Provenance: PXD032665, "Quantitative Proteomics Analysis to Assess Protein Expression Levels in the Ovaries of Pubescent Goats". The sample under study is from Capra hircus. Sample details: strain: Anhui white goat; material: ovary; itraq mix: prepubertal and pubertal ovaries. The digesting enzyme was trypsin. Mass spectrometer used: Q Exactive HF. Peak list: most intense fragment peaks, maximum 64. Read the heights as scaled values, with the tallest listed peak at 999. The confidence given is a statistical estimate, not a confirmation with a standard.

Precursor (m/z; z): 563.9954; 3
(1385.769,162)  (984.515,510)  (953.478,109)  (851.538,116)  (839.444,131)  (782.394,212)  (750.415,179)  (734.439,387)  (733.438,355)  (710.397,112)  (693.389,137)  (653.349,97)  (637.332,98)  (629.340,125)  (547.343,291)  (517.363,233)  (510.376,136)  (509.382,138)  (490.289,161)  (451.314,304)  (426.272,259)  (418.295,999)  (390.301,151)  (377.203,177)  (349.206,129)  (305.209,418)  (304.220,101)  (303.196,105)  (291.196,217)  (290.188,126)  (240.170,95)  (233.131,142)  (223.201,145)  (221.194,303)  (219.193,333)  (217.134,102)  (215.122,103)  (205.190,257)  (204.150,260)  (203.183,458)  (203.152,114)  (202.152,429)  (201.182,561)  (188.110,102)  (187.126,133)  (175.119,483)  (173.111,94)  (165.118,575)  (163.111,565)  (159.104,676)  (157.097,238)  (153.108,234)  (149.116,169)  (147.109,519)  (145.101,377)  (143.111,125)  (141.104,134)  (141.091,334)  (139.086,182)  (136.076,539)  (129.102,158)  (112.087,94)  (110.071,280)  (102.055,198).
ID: (itraq8)-IEYEPFRK(itraq8) (fairly high, 95%)
Mods: an iTRAQ 8-plex tag on the N-terminus and an iTRAQ 8-plex tag on K8; Chemical formula: C65[13C]14H124N18[15N]2O20; Monoisotopic mass: 1688.9711 Da; Bond coverage: 5 of 7; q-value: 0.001; Residues the ladder does not order: P5-R7
Marked peaks: immonium E 102.055, immonium R-NH3 112.087, immonium Y 136.076, tag ion 305.209, a1 390.301, b1 418.295, y4++ 426.272, y1 451.314, b2 547.343, b3 710.397, b4 839.444, y4 851.538